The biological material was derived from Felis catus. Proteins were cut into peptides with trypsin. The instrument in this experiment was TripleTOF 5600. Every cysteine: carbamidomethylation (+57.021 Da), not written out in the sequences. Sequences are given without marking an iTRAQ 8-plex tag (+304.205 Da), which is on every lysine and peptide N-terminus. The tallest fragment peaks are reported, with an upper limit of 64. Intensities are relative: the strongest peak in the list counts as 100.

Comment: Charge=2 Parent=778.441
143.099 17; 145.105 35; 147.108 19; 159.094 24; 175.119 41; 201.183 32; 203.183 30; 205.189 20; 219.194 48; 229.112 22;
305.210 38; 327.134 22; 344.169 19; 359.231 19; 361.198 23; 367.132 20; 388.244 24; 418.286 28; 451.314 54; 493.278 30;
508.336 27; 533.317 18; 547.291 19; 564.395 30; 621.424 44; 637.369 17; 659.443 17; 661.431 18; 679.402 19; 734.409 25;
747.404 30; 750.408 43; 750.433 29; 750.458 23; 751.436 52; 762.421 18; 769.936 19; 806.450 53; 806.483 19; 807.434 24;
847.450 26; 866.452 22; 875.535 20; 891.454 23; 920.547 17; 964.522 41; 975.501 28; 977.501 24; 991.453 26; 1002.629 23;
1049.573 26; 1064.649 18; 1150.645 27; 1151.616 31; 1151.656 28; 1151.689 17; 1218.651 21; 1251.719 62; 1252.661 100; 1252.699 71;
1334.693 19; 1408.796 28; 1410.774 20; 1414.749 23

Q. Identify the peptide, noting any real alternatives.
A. TSVVDLLYWR
Estimated probability: 98%
Competing matches: none

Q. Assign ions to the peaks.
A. {"immonium W": 159.09, "y1": 175.12, "cleaved tag": 305.21, "y2-NH3": 344.17, "y2": 361.20, "y5": 750.43, "parent-NH3(2+)": 769.94, "b5": 806.45, "y6-H2O": 847.45, "y7": 964.52, "y9": 1150.65, "y9 13C": 1151.66}

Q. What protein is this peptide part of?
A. Reticulon (RTN4, A0ABI7VS56), residues 1001 to 1010.